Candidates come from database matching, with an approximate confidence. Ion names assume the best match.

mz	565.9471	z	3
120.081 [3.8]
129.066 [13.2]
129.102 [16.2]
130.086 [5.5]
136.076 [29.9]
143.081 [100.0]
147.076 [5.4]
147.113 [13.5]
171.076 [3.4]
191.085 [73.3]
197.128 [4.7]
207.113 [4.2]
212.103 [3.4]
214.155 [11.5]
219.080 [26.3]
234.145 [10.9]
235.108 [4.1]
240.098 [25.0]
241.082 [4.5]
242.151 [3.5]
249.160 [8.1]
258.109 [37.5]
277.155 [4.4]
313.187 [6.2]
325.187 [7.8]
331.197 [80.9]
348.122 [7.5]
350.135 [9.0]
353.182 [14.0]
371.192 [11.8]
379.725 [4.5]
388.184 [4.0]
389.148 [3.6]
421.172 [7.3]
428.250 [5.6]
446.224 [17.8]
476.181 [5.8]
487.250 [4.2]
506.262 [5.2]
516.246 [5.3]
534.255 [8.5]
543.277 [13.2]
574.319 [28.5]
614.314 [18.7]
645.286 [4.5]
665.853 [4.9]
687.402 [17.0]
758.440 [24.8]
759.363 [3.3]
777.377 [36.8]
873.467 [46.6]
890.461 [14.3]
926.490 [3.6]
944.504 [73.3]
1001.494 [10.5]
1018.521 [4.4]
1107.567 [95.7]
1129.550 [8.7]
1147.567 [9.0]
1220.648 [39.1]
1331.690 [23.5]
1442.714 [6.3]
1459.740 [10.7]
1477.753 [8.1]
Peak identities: y10 at 1107.567; y3 at 331.197; y9 at 944.504; a2 at 191.085; y8 at 873.467; y11 at 1220.648; EQ internal at 258.109; imm. Y at 136.076; y5 at 574.319; b2 at 219.080; EQ-H2O internal at 240.098; y7 at 758.440; y12-NH3 at 1331.690; y4 at 446.224; y6 at 687.402; y1-H2O at 129.102; EQI-H2O internal at 353.182; y1 at 147.113; EQI internal at 371.192; QI-CO internal at 214.155; y2 at 234.145; y13-H2O at 1459.740; YAD internal at 350.135; EQIY internal at 534.255; y13 at 1477.753; IY-CO internal at 249.160; b3 at 348.122; YADA internal at 421.172; y3-H2O at 313.187; b4 at 476.181; DAIK internal at 428.250; y1-NH3 at 130.086; y12-H2O^2+ at 665.853; y7^2+ at 379.725; IY internal at 277.155; YA-CO internal at 207.113; YA internal at 235.108; MEQ internal at 389.148; y9-H2O at 926.490; QI internal at 242.151
Proposed sequence: SMEQIYADAIKDPSK
Reliability: very strong
Modified residues: none
Formula: C73H118N18O26S
Calculated mass: 1694.8185 Da
Cleavages seen: 13 of 14
Residues whose order the peaks leave open: S1-M2

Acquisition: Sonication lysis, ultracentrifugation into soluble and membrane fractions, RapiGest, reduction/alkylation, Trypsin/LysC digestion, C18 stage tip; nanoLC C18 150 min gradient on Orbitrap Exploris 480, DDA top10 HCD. Proteins were subjected to digestion with trypsin. MS instrument: Orbitrap Exploris 480.